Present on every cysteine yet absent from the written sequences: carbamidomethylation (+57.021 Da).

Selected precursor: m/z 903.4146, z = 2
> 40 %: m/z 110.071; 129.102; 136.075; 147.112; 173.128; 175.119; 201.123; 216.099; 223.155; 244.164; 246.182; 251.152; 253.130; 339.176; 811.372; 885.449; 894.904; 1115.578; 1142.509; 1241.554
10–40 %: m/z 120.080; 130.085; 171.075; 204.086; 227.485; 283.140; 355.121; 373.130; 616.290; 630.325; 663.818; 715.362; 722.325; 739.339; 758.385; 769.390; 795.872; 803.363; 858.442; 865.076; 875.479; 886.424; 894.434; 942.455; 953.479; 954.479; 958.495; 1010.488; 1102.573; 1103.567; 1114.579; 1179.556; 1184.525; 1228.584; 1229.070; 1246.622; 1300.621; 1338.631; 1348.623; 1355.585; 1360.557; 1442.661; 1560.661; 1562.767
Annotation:
ion	m/z
F immonium	120.080
y1-H2O	129.102
y1-NH3	130.085
Y immonium	136.075
y1	147.112
a2	173.128
b2	201.123
y2	246.182
y13++	803.363
p-H2O++	894.434
p-NH3++	894.904
y9	1142.509
b10	1184.525
y12	1442.661
b13	1560.661
Leading candidate: SIYGDKFEDENFDVK (good)
Theoretical neutral mass: 1804.8156 Da
Error: -0.5 ppm
Cleavages seen: 6 of 14
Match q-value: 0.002
Protein: E3 SUMO-protein ligase RanBP2 (RANBP2, P48820)
Observed mass: 1804.815 Da
Order not shown by the fragments: S1-I2, G4-K6, F7-E10, N11-D13

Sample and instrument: The biological source of the sample is Bos taurus. Rumen epithelium ground in liquid nitrogen, lysed in urea buffer, reduced, alkylated, acetone precipitated, trypsin digested and C18 desalted. Label-free nanoLC-MS/MS on a C18 column with a Q Exactive HF, data-dependent top-40 HCD. Proteins were cut into peptides with trypsin. The fragmentation method was HCD, and the measurements were made on Q Exactive HF.